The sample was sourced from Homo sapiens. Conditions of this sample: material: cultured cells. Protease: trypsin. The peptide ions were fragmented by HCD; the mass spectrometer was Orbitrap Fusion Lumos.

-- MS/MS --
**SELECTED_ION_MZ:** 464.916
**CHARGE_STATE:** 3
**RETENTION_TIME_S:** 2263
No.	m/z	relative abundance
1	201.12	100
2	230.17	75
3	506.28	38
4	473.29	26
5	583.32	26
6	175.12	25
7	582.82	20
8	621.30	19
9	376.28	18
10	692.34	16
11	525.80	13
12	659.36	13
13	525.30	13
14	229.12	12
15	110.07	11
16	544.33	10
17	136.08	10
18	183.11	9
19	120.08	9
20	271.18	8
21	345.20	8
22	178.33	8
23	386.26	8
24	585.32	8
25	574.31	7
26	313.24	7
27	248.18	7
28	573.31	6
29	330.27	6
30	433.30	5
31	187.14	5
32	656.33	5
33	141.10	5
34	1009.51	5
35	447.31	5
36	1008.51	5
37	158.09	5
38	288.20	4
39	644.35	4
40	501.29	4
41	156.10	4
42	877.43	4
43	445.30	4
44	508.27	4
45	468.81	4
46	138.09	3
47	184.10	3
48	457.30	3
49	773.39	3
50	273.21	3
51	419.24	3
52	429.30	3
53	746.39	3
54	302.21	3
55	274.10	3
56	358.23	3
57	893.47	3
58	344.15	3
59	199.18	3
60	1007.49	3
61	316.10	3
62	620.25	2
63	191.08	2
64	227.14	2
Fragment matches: y(1) at 175.12, y(2) at 288.20, y(3) at 419.24, y(4) at 506.28, y(5) at 621.30, y(6) at 692.34, y(7)++ at 525.30, y(8)++ at 582.82, b(2) at 229.12, b(3) at 344.15, y(1)-NH3 at 158.09, y(2)-NH3 at 271.18, a(2) at 201.12, int. ADS at 274.10, int. K[TMT6plex]A at 429.30, int. DK[TMT6plex]-CO at 445.30, int. DK[TMT6plex] at 473.29, int. DK[TMT6plex]A at 544.33, int. DK[TMT6plex]AD at 659.36, cleaved tag at 230.17, y(7)++ isotope at 525.80, y(8)++ isotope at 583.32
Peptide call: DLDK[TMT6plex]ADSMIR, secure
Modifications: a TMT 6/10/11-plex tag on K4; Elemental formula: C55[13C]4H102N15[15N]O20S; Calculated monoisotopic mass: 1391.7282 Da; Backbone bonds with an ion: 8 of 9